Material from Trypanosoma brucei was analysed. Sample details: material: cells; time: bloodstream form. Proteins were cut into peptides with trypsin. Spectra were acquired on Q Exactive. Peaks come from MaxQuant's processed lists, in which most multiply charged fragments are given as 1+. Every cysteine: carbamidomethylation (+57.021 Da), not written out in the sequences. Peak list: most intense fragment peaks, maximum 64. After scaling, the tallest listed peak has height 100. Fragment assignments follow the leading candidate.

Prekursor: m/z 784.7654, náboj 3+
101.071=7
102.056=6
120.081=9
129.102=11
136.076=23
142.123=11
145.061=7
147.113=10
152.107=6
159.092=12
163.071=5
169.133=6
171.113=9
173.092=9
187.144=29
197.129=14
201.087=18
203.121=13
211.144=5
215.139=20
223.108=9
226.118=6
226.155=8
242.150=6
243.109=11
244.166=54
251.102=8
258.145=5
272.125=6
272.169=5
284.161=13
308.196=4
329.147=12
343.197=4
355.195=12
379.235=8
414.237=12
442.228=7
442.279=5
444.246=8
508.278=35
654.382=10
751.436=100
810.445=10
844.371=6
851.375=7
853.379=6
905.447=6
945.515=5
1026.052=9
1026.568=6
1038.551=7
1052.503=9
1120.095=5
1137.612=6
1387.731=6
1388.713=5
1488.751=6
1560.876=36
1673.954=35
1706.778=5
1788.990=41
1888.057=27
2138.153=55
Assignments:
  147.113 y1
  244.166 y2
  444.246 y4
  654.382 y6
  751.436 y7
  1560.876 y14
  1673.954 y15
  1788.990 y16
  1888.057 y17
  2138.153 y19
  1120.095 y20^2
  215.139 b2
  129.102 y1-H2O
  226.155 y2-H2O
  355.195 y3-H2O
  197.129 b2-H2O
  284.161 b3-H2O
  187.144 a2
  173.092 int. AE-CO
  201.087 int. AE
  211.144 int. LP
  223.108 int. SY-CO
  251.102 int. SY
  308.196 int. LPP
  379.235 int. PPIA
  508.278 int. PPIAE
  102.056 immonium E
  136.076 immonium Y
Ranked matches:
- LTSYVDLPNRDTLLPPIAEPK (confidence 99%)
Monoisotopic mass: 2351.2737 Da; Error: +0.3 ppm; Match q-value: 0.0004; Organism: Trypanosoma brucei